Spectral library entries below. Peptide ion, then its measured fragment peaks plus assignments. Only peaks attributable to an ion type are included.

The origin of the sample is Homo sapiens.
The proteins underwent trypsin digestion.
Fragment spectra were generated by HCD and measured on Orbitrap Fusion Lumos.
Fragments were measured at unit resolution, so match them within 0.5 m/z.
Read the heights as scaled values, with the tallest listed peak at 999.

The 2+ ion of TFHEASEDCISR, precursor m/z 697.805
221.03 207 a2
386.20 240 b3
478.32 91 y4
515.20 102 b4
564.85 79 y10-H2O²⁺
573.90 999 y10²⁺
647.48 78 y11²⁺
688.63 93 precursor-H2O²⁺
809.34 213 y7
880.38 438 y8
881.36 181 y8+i
1009.41 539 y9
1010.42 231 y9+i
1146.48 154 y10
Confidence in the match: firm